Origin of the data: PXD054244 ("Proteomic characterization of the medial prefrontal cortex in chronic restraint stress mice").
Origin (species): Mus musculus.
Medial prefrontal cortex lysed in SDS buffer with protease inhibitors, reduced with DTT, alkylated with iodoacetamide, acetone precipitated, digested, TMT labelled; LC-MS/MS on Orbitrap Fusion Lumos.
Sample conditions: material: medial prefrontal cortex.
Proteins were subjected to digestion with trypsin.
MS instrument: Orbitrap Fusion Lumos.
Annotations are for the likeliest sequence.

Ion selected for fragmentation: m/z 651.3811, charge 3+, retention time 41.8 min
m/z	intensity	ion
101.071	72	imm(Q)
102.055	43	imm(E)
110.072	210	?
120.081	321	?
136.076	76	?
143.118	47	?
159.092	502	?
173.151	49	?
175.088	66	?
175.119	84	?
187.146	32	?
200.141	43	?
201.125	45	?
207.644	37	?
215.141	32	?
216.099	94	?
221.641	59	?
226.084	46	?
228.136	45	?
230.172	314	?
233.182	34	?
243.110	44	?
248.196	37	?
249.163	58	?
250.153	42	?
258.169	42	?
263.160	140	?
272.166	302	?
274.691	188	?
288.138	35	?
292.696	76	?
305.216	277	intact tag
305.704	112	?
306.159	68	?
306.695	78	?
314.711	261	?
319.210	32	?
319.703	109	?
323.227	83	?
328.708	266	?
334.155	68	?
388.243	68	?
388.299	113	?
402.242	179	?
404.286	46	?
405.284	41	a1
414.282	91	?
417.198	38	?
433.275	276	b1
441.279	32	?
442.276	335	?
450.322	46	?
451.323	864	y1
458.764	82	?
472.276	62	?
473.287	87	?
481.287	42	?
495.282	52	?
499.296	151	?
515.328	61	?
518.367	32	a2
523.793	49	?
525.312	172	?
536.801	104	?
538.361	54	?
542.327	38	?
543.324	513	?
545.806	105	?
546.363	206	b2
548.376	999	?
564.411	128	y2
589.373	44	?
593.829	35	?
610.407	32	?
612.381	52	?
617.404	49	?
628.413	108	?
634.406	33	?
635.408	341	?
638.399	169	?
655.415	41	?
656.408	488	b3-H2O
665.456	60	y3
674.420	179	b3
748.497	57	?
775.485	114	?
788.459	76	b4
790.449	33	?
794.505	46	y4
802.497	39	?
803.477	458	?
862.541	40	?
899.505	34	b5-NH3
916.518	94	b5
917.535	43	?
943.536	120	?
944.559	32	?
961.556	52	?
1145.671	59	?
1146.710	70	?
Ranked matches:
1. (+304.21)-QIQNQLEETLK(+304.21) | 0.90
Modified residues: a TMTpro tag on the N-terminus and a TMTpro tag on K11
Chemical formula: C73[13C]14H148N18[15N]4O27
Calculated mass: 1951.1235 Da
Matched intensity: 23%
Cleavages seen: 9 of 10
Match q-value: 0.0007